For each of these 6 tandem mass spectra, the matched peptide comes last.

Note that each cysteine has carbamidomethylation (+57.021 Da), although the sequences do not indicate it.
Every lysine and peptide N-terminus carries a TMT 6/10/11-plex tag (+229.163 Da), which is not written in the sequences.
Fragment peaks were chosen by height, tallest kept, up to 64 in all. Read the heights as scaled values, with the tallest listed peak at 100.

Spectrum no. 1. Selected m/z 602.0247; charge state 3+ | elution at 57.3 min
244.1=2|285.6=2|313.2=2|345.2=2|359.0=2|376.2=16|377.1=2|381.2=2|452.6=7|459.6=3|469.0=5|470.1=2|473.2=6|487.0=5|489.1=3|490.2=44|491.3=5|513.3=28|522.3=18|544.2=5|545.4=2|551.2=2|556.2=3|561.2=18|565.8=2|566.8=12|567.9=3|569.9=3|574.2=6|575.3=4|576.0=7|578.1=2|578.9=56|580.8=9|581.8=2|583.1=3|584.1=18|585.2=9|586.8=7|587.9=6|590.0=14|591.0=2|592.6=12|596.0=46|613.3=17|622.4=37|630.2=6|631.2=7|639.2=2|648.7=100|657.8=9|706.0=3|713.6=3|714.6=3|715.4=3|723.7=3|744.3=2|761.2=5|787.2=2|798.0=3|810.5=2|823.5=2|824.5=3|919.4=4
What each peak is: 376.2 [y1]; 377.1 [y1 isotope]; 490.2 [y2]; 491.3 [y2 isotope]; 513.3 [b9-18^2]; 522.3 [b9^2]; 561.2 [y3]; 578.9 [b10^2]; 596.0 [parent-18^3]; 613.3 [b11-18^2 or b4-17]; 622.4 [b11^2]; 648.7 [b12-18^2 or y4]; 657.8 [b12^2]; 919.4 [y7]
Putative peptide: SVTLPASSALSANK - confident

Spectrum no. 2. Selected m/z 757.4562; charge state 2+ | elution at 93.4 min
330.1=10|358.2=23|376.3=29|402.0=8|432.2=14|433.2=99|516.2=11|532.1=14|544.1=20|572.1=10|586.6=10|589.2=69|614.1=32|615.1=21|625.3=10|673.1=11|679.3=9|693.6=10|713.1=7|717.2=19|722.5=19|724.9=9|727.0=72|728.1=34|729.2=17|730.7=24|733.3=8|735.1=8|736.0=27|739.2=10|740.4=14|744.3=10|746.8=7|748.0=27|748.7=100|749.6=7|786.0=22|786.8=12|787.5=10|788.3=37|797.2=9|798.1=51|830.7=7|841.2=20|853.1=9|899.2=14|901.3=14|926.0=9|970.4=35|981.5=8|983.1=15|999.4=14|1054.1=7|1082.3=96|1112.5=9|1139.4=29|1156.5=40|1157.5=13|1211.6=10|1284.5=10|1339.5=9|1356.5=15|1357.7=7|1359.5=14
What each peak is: 330.1 [a1]; 358.2 [b1]; 402.0 [y4]; 516.2 [a2]; 544.1 [b2]; 572.1 [y6]; 673.1 [y7]; 748.7 [parent-18^2]; 841.2 [b5]; 899.2 [y9]; 970.4 [y10]; 981.5 [b7-18]; 999.4 [b7]; 1112.5 [b8]; 1139.4 [y11-17]; 1156.5 [y11]; 1157.5 [y11 isotope]; 1211.6 [b9]; 1339.5 [b11]
Putative peptide: QWALLTGLVGAR - confident

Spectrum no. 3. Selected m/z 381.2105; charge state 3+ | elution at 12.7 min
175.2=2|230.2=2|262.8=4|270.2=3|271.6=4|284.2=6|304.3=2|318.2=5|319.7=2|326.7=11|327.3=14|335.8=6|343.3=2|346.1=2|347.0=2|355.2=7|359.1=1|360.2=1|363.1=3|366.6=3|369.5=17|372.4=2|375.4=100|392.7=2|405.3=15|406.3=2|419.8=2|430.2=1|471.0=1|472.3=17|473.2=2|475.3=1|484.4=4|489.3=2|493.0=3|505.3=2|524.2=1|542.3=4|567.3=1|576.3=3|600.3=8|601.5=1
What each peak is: 175.2 [y1]; 271.6 [y4^2]; 304.3 [y2]; 326.7 [y5-18^2]; 335.8 [y5^2]; 369.5 [b4^2]; 375.4 [parent-18^3]; 405.3 [y3]; 406.3 [y3 isotope]; 472.3 [b2]; 473.2 [b2 isotope]; 484.4 [b6^2]; 542.3 [y4]; 600.3 [b3]; 601.5 [b3 isotope]
Putative peptide: LEQHTER - confident

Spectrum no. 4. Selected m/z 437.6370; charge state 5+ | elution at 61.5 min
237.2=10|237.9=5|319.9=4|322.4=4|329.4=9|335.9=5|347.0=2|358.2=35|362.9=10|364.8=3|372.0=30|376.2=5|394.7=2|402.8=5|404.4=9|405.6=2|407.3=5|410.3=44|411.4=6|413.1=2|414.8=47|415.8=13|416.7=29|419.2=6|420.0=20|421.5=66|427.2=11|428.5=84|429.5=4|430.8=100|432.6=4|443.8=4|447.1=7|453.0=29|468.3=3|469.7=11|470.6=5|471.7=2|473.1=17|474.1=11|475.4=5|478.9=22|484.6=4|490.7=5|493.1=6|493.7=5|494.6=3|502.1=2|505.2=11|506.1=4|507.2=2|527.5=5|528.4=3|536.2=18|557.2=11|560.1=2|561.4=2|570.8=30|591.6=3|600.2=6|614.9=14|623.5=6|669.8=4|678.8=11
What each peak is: 372.0 [b6^3]; 376.2 [y1]; 410.3 [b7^3]; 414.8 [y5^2]; 453.0 [b8^3]; 478.9 [y6^2]; 505.2 [a2]; 536.2 [y7^2]; 557.2 [b6^2]; 614.9 [b7^2]; 678.8 [b8^2]
Putative peptide: RFHWEQDQIAHMK - confident

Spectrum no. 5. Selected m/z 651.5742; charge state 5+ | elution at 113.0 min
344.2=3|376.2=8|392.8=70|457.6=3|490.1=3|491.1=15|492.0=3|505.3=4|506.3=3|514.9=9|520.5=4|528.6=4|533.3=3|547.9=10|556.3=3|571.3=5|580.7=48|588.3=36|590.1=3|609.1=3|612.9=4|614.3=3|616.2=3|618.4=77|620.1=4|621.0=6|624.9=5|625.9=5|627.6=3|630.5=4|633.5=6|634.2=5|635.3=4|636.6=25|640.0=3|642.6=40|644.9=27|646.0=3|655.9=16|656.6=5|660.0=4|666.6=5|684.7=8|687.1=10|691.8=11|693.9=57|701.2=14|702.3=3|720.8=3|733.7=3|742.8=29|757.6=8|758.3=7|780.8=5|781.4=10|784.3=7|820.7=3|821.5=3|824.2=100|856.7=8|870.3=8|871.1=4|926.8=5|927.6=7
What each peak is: 376.2 [y1]; 392.8 [y5^2]; 491.1 [y2]; 492.0 [y2 isotope]; 514.9 [y7^2]; 547.9 [b11^3]; 580.7 [b12^3]; 588.3 [y8^2]; 618.4 [b13^3]; 644.9 [y9^2]; 687.1 [y4]; 693.9 [b15^3]; 701.2 [y10^2]; 742.8 [b16^3]; 781.4 [b17^3]; 784.3 [y5]; 824.2 [b18^3]; 870.3 [b12^2]
Putative peptide: KFHGILDQGEGVLIIFDEPPVDK - confident

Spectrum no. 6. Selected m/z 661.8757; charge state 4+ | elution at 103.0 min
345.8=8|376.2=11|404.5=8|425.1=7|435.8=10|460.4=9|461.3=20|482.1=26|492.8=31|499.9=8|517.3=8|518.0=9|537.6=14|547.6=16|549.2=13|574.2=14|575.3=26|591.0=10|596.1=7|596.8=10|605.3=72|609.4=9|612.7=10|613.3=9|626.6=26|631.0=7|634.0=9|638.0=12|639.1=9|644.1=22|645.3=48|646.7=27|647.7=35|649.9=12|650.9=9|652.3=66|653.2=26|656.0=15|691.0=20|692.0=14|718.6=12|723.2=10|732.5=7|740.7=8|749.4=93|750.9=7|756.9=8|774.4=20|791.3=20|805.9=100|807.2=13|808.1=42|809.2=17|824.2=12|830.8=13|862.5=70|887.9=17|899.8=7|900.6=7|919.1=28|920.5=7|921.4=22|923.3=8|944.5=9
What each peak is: 404.5 [y6^2]; 425.1 [y3]; 435.8 [b6^2]; 461.3 [y7^2]; 482.1 [y4]; 492.8 [b7^2]; 549.2 [b8^2]; 574.2 [y9^2]; 605.3 [b3]; 645.3 [y5]; 749.4 [b12^2]; 774.4 [y13^2]; 805.9 [b13^2]; 808.1 [y6]; 809.2 [y6 isotope]; 830.8 [y14^2]; 862.5 [b14^2]; 887.9 [y15^2]; 919.1 [b15^2]; 921.4 [y7]
Putative peptide: VYLAGHNITLADILLYYGLHR - confident

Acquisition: Taxon: Mus musculus. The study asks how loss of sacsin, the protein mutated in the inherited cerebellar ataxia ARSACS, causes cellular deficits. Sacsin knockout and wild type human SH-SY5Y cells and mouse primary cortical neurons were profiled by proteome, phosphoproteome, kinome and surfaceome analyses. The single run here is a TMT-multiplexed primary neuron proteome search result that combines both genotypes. The digesting enzyme was trypsin. Tandem mass spectra were obtained by CID. Fragment m/z values are accurate only to about 0.5.